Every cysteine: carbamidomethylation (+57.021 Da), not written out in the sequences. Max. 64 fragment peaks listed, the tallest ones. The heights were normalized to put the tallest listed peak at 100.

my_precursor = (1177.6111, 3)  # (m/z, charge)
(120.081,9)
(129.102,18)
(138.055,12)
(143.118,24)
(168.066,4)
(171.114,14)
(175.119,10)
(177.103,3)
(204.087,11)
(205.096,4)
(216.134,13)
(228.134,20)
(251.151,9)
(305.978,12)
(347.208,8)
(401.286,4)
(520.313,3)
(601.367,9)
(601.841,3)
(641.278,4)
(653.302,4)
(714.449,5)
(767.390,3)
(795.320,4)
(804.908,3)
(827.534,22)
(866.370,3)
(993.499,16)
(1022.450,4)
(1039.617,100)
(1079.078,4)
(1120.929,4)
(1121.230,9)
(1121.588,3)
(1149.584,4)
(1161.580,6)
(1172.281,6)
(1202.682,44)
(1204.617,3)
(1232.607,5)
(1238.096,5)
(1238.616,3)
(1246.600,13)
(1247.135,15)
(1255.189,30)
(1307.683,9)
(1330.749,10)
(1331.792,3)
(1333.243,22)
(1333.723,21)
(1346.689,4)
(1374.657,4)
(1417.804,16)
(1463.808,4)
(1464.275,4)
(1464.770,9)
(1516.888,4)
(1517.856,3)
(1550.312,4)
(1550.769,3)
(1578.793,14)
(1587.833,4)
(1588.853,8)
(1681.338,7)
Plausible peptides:
#1 AVGFGGDFDGVPRVPEGLEDVSKYPDLIAELLR	secure, 99%
Monoisotopic mass: 3529.8093 Da
Bond coverage: 18 of 32
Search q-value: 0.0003
From protein: Dipeptidase 1 (DPEP1, P16444)
Protein positions: 298-330
Observed mass: 3529.811 Da
Marked peaks: [(120.081, "immonium F"), (143.118, "a2"), (171.114, "b2"), (175.119, "y1"), (177.103, "int(GF-CO)"), (205.096, "int(GF)"), (216.134, "int(SK)"), (228.134, "b3"), (401.286, "y3"), (520.313, "y9²⁺"), (601.367, "y5"), (601.841, "y10²⁺"), (641.278, "int(PEGLED)"), (714.449, "y6"), (827.534, "y7"), (866.370, "b9"), (1022.450, "b11"), (1039.617, "y9"), (1079.078, "y19²⁺"), (1202.682, "y10"), (1238.096, "b24-NH3²⁺"), (1246.600, "b24²⁺"), (1255.189, "y22²⁺"), (1330.749, "y11"), (1333.243, "y24²⁺"), (1346.689, "a14"), (1374.657, "b14"), (1417.804, "y12"), (1464.275, "y26²⁺"), (1464.770, "y26²⁺ M+1"), (1516.888, "y13"), (1550.312, "y28²⁺"), (1578.793, "y29²⁺")]

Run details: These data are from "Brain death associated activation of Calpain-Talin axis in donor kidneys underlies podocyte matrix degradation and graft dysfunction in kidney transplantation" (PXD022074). This sample is of Homo sapiens origin. Sample details: run type: fraction series; material: kidney cortex biopsy, pooled; fraction: gel slice 12. The sample was digested using trypsin. The instrument used was Q Exactive HF.